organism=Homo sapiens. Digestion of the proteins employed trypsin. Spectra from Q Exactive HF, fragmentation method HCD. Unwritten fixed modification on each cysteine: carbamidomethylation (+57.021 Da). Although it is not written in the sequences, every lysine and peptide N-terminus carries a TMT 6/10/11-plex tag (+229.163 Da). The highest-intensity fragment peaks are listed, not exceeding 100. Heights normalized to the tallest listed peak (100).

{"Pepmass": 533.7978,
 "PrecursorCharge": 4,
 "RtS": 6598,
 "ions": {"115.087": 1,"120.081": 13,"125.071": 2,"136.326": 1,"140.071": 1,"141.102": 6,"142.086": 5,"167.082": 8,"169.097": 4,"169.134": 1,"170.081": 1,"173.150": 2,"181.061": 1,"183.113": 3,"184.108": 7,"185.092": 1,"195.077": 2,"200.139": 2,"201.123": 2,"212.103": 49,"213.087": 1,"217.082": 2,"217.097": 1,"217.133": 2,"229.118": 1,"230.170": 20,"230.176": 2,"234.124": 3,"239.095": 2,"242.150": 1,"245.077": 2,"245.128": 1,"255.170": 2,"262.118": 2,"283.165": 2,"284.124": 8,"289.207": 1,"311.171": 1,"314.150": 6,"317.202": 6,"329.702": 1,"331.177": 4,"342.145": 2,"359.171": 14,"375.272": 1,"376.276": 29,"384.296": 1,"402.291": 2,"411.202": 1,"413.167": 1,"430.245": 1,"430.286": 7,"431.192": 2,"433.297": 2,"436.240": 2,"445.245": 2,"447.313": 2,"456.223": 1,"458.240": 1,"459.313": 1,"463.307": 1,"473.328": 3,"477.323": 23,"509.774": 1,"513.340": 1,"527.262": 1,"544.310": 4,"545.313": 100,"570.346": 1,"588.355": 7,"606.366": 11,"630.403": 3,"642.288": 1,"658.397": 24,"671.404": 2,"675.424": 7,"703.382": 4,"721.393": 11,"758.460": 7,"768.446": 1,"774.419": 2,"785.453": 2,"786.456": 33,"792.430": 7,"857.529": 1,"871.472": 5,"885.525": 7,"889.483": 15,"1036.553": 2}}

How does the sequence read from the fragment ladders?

Given a precursor m/z of 533.7978 and a charge of 4+, the neutral mass equals 2131.162 Da.

y series, read from the C-terminus, starting from water plus a proton (19.018):
y1 376.276: +357.258 = K(+229.16)
y2 477.323: +101.047 = T
y3 606.366: +129.043 = E
y4 721.393: +115.027 = D
y5 792.430: +71.037 = A
y6 889.483: +97.053 = P
y7 1036.553: +147.070 = F
What remains between the final y ion and the whole peptide (MH+)? 1095.62 = a gap that this step does not resolve

From the N-terminus, the b series, with one proton (1.007) as its origin:
b1 317.202: +316.195 = S with the terminal +229.16
b2 430.286: +113.084 = L/I
b3 545.313: +115.027 = D
b4 658.397: +113.084 = L/I
b5 786.456: +128.059 = Q
b6 885.525: +99.069 = V

Between the cleavages of b 885.525 and y 1036.553, by the precursor mass: 211.10 = a gap that could be N + P

Result: SLDLQV<gap 211.10>FPADETK, incomplete where a mass is shown. L is written for L/I.

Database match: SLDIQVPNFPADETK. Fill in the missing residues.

211.10 Da is PN, whose residues add up to 211.096.
Whole peptide: calculated 2131.157 Da, measured 2131.162.

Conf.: 99%
Peak annotations: 120.08 [Imm-F], 141.10 [internal PA-CO], 169.10 [internal PA], 184.11 [internal PN-CO], 201.12 [internal LD-CO], 212.10 [internal PN], 217.08 [internal DE-CO], 217.13 [internal FP-CO], 229.12 [internal LD], 230.17 [tag ion], 234.12 [internal NF-CO], 242.15 [internal IQ], 245.08 [internal DE], 245.13 [internal FP], 262.12 [internal NF], 284.12 [internal PAD], 289.21 [a1+], 311.17 [internal VPN], 317.20 [b1+], 359.17 [internal PNF], 376.28 [y1+], 402.29 [a2+], 413.17 [internal PADE], 430.29 [b2+], 431.19 [internal FPAD], 436.24 [y6-H2O++], 445.25 [y6++], 456.22 [internal PNFP], 458.24 [internal VPNF], 459.31 [y2-H2O+], 477.32 [y2+], 509.77 [y7-H2O++], 527.26 [internal PNFPA], 545.31 [b3+], 588.36 [y3-H2O+], 606.37 [y3+], 630.40 [a4+], 642.29 [internal PNFPAD], 658.40 [b4+], 703.38 [y4-H2O+], 721.39 [y4+], 758.46 [a5+], 768.45 [b5-H2O+], 774.42 [y5-H2O+], 786.46 [b5+], 792.43 [y5+], 857.53 [a6+], 871.47 [y6-H2O+], 885.53 [b6+], 889.48 [y6+], 1036.55 [y7+]